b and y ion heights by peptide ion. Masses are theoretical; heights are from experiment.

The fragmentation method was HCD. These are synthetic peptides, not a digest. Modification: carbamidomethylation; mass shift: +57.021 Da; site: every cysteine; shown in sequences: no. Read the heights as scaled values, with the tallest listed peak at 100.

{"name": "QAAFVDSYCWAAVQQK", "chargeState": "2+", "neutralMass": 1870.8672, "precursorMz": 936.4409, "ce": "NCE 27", "peakList": {"1355.605": [100, "y11"], "271.140": [47, "b3"], "1454.673": [46, "y12"], "1240.578": [40, "y10"], "573.336": [37, "y5"], "990.483": [36, "y8"], "644.373": [34, "y6"], "403.230": [33, "y3"], "200.103": [31, "b2"], "1601.742": [29, "y13"], "502.298": [27, "y4"], "1153.546": [24, "y9"], "418.208": [23, "b4"], "830.452": [23, "y7"], "1672.779": [19, "y14"], "275.171": [13, "y2"], "836.893": [12, "y14++"], "517.277": [9, "b5"], "147.113": [7, "y1"], "632.304": [7, "b6"], "882.399": [5, "b8"], "719.336": [4, "b7"], "1042.430": [4, "b9"]}}

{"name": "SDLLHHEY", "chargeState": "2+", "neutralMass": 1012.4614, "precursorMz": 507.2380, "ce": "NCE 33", "peakList": {"448.183": [100, "y3"], "585.242": [86, "y4"], "203.066": [52, "b2"], "698.326": [50, "y5"], "316.150": [47, "b3"], "406.208": [28, "y6++"], "811.410": [28, "y6"], "182.081": [27, "y1"], "566.293": [21, "b5"], "703.352": [21, "b6"], "416.701": [18, "b7++"], "463.722": [18, "y7++"], "349.666": [12, "y5++"], "832.395": [11, "b7"], "926.437": [7, "y7"], "352.180": [6, "b6++"], "311.124": [4, "y2"], "429.234": [4, "b4"]}}

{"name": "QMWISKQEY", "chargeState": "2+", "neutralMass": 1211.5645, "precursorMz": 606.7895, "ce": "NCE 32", "peakList": {"654.309": [100, "y5"], "182.081": [58, "y1"], "767.393": [46, "y6"], "953.473": [41, "y7"], "260.106": [35, "b2"], "567.277": [33, "y4"], "446.186": [29, "b3"], "439.182": [22, "y3"], "774.397": [7, "b6"], "516.253": [6, "b8++"], "1084.513": [4, "y8"], "559.270": [3, "b4"], "1031.498": [3, "b8"], "384.200": [1, "y6++"]}}

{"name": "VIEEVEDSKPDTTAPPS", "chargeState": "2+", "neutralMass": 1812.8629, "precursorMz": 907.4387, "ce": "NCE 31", "peakList": {"300.155": [100, "y3"], "203.103": [24, "y2"], "471.245": [9, "b4"], "213.160": [6, "b2"], "342.202": [4, "b3"], "570.313": [4, "b5"], "1514.722": [4, "b14"], "814.383": [3, "b7"], "1244.564": [3, "y12"], "371.193": [2, "y4"], "457.235": [2, "y9++"], "699.356": [2, "b6"], "901.415": [2, "b8"], "785.368": [1, "y8"], "1029.510": [1, "b9"], "1115.521": [1, "y11"], "1343.633": [1, "y13"]}}

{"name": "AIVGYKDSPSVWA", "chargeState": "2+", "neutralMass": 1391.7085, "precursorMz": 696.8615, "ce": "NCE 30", "peakList": {"276.134": [100, "y2"], "1117.589": [83, "b11"], "185.128": [37, "b2"], "1018.520": [22, "b10"], "1109.526": [16, "y10"], "652.338": [12, "b12++"], "1208.595": [12, "y11"], "284.197": [9, "b3"], "747.404": [9, "b7"], "341.218": [7, "b4"], "559.287": [7, "y5"], "504.282": [6, "b5"], "632.377": [5, "b6"], "889.441": [5, "y8"], "1052.505": [4, "y9"], "375.203": [2, "y3"], "509.764": [2, "b10++"], "646.320": [2, "y6"]}}

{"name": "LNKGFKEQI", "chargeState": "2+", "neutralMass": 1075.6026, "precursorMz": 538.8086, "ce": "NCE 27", "peakList": {"482.267": [100, "y8++"], "721.388": [85, "y6"], "849.483": [68, "y7"], "425.245": [58, "y7++"], "473.261": [41, "b8++"], "228.134": [35, "b2"], "664.366": [22, "y5"], "132.102": [18, "y1"], "517.298": [15, "y4"], "963.526": [14, "y8"], "260.160": [12, "y2"], "688.414": [10, "b6"]}}

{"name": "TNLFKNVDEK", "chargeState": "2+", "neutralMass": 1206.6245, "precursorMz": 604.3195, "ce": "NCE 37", "peakList": {"216.098": [100, "b2"], "604.294": [36, "y5"], "879.457": [29, "y7"], "276.155": [27, "y2"], "732.389": [26, "y6"], "329.182": [24, "b3"], "147.113": [20, "y1"], "391.182": [15, "y3"], "490.251": [10, "y4"], "992.541": [10, "y8"], "718.388": [6, "b6"], "440.232": [4, "y7++"], "932.484": [4, "b8"], "496.774": [3, "y8++"], "553.796": [3, "y9++"], "476.250": [2, "b4"], "817.457": [1, "b7"]}}

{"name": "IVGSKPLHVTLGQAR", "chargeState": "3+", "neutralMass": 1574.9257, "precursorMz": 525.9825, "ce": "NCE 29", "peakList": {"682.394": [100, "y13++"], "645.368": [30, "y6"], "731.928": [25, "y14++"], "213.160": [17, "b2"], "546.320": [14, "y10++"], "744.436": [12, "y7"], "416.756": [9, "b8++"], "431.236": [9, "y4"], "544.320": [9, "y5"], "1091.632": [8, "y10"], "610.367": [6, "y11++"], "441.251": [5, "y8++"], "466.290": [4, "b9++"], "516.814": [3, "b10++"], "653.883": [3, "y12++"], "832.504": [3, "b8"], "881.495": [3, "y8"], "175.119": [2, "y1"], "695.445": [1, "b7"], "994.579": [1, "y9"]}}

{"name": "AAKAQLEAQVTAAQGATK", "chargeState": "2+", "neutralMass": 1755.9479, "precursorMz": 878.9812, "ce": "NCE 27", "peakList": {"1174.606": [100, "y12"], "1045.564": [72, "y11"], "807.944": [66, "y16++"], "1287.690": [63, "y13"], "747.400": [59, "y8"], "1486.786": [53, "y15"], "1415.749": [46, "y14"], "342.214": [43, "b4"], "583.356": [38, "b6"], "974.527": [38, "y10"], "470.272": [35, "b5"], "712.399": [33, "b7"], "846.468": [32, "y9"], "376.219": [31, "y4"], "1010.563": [26, "b10"], "783.436": [25, "b8"], "646.352": [24, "y7"], "504.278": [20, "y5"], "248.160": [19, "y2"], "911.495": [19, "b9"], "1381.743": [15, "b14"], "271.176": [14, "b3"], "575.315": [13, "y6"], "843.463": [12, "y17++"], "1111.611": [12, "b11"], "1253.685": [11, "b13"], "1182.648": [10, "b12"], "1509.802": [10, "b16"], "147.113": [7, "y1"], "1438.765": [7, "b15"], "805.928": [6, "b17++"]}}

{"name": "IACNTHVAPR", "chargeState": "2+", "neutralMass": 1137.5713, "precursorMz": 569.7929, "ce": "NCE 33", "peakList": {"513.251": [100, "y9++"], "477.732": [80, "y8++"], "343.209": [66, "y3"], "954.457": [49, "y8"], "579.336": [44, "y5"], "794.427": [43, "y7"], "272.172": [37, "y2"], "442.277": [35, "y4"], "680.384": [26, "y6"], "1025.495": [20, "y9"], "185.128": [19, "b2"], "796.377": [18, "b7"], "345.159": [14, "b3"], "697.309": [12, "b6"], "175.119": [11, "y1"], "867.414": [11, "b8"], "397.717": [7, "y7++"], "290.172": [5, "y5++"], "340.696": [4, "y6++"], "459.202": [2, "b4"], "560.250": [2, "b5"]}}

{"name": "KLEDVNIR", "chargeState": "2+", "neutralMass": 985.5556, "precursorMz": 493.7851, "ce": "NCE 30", "peakList": {"745.384": [100, "y6"], "858.468": [89, "y7"], "501.314": [34, "y4"], "616.341": [28, "y5"], "175.119": [11, "y1"], "242.186": [8, "b2"], "288.203": [6, "y2"], "402.246": [6, "y3"], "486.256": [5, "b4"], "371.229": [3, "b3"], "585.324": [1, "b5"], "699.367": [1, "b6"]}}

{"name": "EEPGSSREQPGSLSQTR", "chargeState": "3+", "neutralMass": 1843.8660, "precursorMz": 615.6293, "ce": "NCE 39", "peakList": {"745.371": [100, "y14++"], "793.898": [94, "y15++"], "845.448": [42, "y8"], "491.257": [28, "y4"], "748.395": [25, "y7"], "716.861": [22, "y13++"], "691.373": [17, "y6"], "175.119": [16, "y1"], "604.341": [13, "y5"], "673.345": [12, "y12++"], "259.092": [9, "b2"], "973.506": [7, "y9"], "423.227": [6, "y8++"], "404.225": [5, "y3"], "1102.549": [5, "y10"], "276.167": [4, "y2"], "629.829": [3, "y11++"], "1000.433": [1, "b9"]}}

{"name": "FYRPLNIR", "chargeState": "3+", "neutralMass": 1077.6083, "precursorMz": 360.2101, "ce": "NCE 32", "peakList": {"466.277": [100, "y7++"], "612.383": [51, "y5"], "175.119": [24, "y1"], "384.746": [23, "y6++"], "402.246": [12, "y3"], "306.695": [8, "y5++"], "288.203": [6, "y2"], "515.330": [6, "y4"], "234.124": [3, "b3++"], "467.240": [2, "b3"]}}